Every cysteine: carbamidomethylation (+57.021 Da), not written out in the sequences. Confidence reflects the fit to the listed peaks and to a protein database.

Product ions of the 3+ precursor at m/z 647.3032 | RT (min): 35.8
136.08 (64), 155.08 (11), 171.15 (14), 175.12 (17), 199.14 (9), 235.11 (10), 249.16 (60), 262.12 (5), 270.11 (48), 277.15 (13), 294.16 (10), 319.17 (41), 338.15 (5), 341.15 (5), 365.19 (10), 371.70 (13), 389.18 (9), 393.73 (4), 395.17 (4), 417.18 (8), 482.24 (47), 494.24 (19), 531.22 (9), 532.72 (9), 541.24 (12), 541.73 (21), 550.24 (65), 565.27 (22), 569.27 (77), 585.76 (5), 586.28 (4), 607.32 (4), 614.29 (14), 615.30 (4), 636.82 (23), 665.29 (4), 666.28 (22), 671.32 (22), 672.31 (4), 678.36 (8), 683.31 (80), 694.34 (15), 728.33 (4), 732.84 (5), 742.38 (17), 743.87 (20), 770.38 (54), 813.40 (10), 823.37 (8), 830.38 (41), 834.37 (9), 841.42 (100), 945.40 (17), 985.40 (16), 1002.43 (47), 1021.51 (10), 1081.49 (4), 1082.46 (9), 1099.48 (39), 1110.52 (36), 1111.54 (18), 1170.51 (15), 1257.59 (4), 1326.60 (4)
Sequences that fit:
1. YLAEHGVAPGDFNSYGSR [almost certain]
PTMs: none
Elemental formula: C86H122N24O28
Precursor mass error: +0.9 ppm
Cleavages seen: 13 of 17
Measured neutral mass: 1938.888 Da
Residues the ladder does not order: Y1-L2, A3-H5, G16-S17
Marked peaks: Imm-Y = 136.08, internal-PG = 155.08, y1 = 175.12, a2 = 249.16, internal-FN = 262.12, internal-PGD = 270.11, b2 = 277.15, internal-HGV = 294.16, y3 = 319.17, internal-AEH = 338.15, internal-APGD = 341.15, internal-HGVA = 365.19, internal-AEHG = 395.17, y4 = 482.24, internal-PGDFN = 531.22, y10-H2O++ = 541.24, y10-NH3++ = 541.73, y10++ = 550.24, y5 = 569.27, y11++ = 585.76, b5 = 614.29, y6-H2O = 665.29, y6-NH3 = 666.28, b6 = 671.32, y6 = 683.31, b7 = 770.38, y16-H2O++ = 823.37, y7 = 830.38, b8 = 841.42, y8 = 945.40, y9-NH3 = 985.40, y9 = 1002.43, y10-NH3 = 1082.46, y10 = 1099.48, b11 = 1110.52, y11 = 1170.51, b12 = 1257.59, y13 = 1326.60

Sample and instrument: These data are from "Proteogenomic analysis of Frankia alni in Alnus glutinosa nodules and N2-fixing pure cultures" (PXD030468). Sample from Frankia alni. Pellets lysed in LDS buffer with bead-beating, short SDS-PAGE, single-band in-gel reduction, iodoacetamide alkylation and trypsin digestion. NanoLC C18 60 min gradient on a Q Exactive HF, Top20 data-dependent acquisition, spectral counting. Sample conditions: strain: ACN14a. Protease used: trypsin. Instrument: Q Exactive HF.